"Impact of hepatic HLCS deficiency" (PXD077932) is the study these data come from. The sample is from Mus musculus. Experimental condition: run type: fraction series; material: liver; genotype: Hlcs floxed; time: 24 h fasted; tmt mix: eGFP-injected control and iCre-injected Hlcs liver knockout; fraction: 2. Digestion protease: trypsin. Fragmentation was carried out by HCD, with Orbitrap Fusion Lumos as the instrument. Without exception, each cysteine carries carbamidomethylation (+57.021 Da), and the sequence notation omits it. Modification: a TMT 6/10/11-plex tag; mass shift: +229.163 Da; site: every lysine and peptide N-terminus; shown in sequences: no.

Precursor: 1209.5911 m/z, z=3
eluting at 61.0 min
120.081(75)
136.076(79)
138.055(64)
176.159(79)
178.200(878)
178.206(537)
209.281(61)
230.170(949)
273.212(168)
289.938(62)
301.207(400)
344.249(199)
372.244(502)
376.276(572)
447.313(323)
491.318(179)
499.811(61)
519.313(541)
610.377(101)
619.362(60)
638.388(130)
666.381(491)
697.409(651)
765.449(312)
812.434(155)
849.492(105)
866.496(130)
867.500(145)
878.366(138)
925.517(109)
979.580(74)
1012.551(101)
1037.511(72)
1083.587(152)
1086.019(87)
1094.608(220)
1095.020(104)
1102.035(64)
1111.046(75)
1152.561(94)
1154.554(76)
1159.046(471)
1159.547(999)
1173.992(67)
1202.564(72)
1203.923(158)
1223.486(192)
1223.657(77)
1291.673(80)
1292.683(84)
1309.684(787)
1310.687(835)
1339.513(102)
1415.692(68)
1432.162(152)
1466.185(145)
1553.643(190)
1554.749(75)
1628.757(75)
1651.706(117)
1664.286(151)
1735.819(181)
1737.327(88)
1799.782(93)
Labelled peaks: imm. F 120.081 | imm. Y 136.076 | cleaved tag 230.170 | a1+ 273.212 | b1+ 301.207 | a2+ 344.249 | b2+ 372.244 | y1+ 376.276 | y2+ 447.313 | a3+ 491.318 | b3+ 519.313 | y3+ 610.377 | a4+ 638.388 | b4+ 666.381 | y4+ 697.409 | b5+ 765.449 | y5+ 812.434 | b6+ 866.496 | b6+ M+1 867.500 | y6+ 925.517 | b7+ 979.580 | y7+ 1012.551 | y8+ 1083.587 | b8+ 1094.608 | b18++ 1159.046 | b18++ M+1 1159.547 | b9+ 1223.657 | y10-H2O+ 1291.673 | b10-H2O+ 1292.683 | y10+ 1309.684 | b10+ 1310.687
Top hit: AAFFVTLDESEQGYREEDPEASIDSYAK picked at isotope +1 (85%)
Chemical formula: C155[13C]8H243N35[15N]2O56 | Monoisotopic mass: 3624.7513 Da | Share of listed intensity explained: 69% | Measured neutral mass: 3625.751 Da (M+1 peak)